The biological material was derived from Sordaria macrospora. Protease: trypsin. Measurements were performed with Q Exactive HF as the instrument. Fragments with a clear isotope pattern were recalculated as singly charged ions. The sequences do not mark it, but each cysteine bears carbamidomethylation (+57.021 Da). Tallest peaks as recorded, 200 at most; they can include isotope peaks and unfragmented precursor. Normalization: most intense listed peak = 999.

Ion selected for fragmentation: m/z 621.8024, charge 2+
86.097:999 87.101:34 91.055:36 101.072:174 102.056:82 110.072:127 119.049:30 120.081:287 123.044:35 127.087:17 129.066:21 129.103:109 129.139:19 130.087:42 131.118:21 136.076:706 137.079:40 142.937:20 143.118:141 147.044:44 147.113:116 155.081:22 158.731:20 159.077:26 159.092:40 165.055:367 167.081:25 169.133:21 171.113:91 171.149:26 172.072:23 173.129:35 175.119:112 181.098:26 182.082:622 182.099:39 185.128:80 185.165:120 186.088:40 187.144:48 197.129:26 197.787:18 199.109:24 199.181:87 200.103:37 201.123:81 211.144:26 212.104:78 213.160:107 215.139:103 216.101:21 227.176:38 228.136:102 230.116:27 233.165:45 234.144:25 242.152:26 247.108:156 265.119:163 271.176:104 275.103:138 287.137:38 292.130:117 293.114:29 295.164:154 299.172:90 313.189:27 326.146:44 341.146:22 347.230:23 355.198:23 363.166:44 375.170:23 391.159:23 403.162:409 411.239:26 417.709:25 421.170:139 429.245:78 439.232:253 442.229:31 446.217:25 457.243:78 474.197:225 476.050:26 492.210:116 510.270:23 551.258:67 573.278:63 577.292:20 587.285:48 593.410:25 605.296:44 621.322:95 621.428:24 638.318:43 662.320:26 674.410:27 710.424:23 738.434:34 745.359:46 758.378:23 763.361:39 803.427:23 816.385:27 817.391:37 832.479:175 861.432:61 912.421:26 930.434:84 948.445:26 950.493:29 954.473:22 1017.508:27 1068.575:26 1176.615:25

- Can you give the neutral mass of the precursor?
  (m/z − 1.00728) × 2 = 1241.590 Da.

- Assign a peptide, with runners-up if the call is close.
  {"EYQALGTAGGLY": "99%"}

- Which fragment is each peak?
  86.097 immonium L/I
87.101 immonium L/I iso1
101.072 immonium Q
102.056 a1
129.066 internal AG
136.076 immonium Y
137.079 immonium Y iso1
143.118 internal LG-CO
159.077 internal GT
171.113 internal LG
182.082 y1
185.128 internal AL
186.088 internal AGG
200.103 internal QA
212.104 internal GTA-H2O
228.136 internal GGL
230.116 internal GTA
242.152 internal ALG
265.119 a2
275.103 b2-H2O
287.137 internal GTAG
292.130 internal YQ
293.114 b2
295.164 y2
299.172 internal AGGL
313.189 internal QAL
363.166 internal YQA
403.162 b3-H2O
421.170 b3
474.197 b4-H2O
492.210 b4
587.285 b5-H2O
605.296 b5
638.318 y7
662.320 b6
745.359 b7-H2O
763.361 b7
816.385 b8-H2O
930.434 b10-H2O
948.445 b10
950.493 y10

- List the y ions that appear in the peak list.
  y1, y2, y7 and y10.

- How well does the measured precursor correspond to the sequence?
  Referenced to the computed m/z of 621.8037, the error is -2.1 ppm.

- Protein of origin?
  Mannose-1-phosphate guanyltransferase (SMACR_06963, A0A8S8ZJ48), residues 102 to 113.